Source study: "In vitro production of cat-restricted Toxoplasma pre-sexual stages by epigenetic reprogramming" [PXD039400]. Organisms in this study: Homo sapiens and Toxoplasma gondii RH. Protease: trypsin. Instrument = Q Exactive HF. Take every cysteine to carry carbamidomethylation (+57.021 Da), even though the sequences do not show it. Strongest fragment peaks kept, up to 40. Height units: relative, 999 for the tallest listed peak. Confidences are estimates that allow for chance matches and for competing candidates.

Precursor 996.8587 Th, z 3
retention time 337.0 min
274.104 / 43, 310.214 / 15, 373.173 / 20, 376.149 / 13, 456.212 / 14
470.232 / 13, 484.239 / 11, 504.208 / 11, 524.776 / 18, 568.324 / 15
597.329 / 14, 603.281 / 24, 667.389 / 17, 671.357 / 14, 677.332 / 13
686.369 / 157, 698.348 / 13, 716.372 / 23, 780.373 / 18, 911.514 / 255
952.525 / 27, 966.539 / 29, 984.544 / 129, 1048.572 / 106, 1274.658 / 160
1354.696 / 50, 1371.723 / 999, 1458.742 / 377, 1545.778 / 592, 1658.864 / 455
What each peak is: 274.10 b3; 310.21 int. PLV; 373.17 b4; 568.32 y4; 603.28 b6-H2O; 667.39 y5; 686.37 y11^2; 716.37 b7-H2O; 911.51 y7; 984.54 y17^2; 1048.57 y8; 1274.66 y10; 1354.70 y11-NH3; 1371.72 y11; 1458.74 y12; 1545.78 y13; 1658.86 y14
Possible sequences: {"SGEVFTLGETPLVLSSPPEHPFVFVFR": 0.90}
Modifications: none
Elemental formula: C142H210N32O39
Theoretical neutral mass: 2987.5433 Da
Mass error: +3.7 ppm
Matched intensity: 94%
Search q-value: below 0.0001
From protein: Putative transmembrane protein (BN1205_044930, B9QFF3)
Observed mass: 2987.554 Da
Order not shown by the fragments: S1-E3, F5-T10, P11-V13, P18-E19, P21-F22, F24-R27